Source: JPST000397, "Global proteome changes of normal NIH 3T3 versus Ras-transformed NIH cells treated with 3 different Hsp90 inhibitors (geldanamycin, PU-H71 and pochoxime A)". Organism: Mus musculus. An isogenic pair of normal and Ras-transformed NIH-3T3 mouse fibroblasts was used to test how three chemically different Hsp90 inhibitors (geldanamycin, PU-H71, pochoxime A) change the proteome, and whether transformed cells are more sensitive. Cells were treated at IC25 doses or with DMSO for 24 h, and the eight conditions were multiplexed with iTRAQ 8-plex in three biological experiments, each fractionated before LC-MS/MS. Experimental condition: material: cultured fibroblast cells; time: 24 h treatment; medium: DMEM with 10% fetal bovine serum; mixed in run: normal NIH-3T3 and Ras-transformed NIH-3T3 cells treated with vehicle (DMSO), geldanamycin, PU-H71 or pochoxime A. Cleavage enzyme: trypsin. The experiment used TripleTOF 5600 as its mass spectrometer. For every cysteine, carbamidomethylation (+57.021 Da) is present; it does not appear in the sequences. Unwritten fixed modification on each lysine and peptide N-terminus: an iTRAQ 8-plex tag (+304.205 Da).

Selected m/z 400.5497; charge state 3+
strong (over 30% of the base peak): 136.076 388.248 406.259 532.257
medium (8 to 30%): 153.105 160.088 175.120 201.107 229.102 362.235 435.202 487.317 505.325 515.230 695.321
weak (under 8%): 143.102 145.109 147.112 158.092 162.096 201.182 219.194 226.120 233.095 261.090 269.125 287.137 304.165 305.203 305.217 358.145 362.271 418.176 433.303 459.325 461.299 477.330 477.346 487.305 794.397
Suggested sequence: TVYPMER - 0.99
Chemical formula: C46[13C]7H86N13[15N]O15S; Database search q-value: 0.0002; Measured neutral mass: 1198.627 Da; Order taken from the database: none
Marked peaks:
- 136.076: imm(Y)
- 158.092: y1-NH3
- 175.120: y1
- 201.107: int(PM-CO)
- 229.102: int(PM)
- 233.095: int(ME-CO)
- 261.090: int(ME)
- 287.137: y2-NH3
- 304.165: y2
- 358.145: int(PME)
- 406.259: b1
- 418.176: y3-NH3
- 435.202: y3
- 477.330: a2
- 487.317: b2-H2O
- 505.325: b2
- 515.230: y4-NH3
- 532.257: y4
- 695.321: y5
- 794.397: y6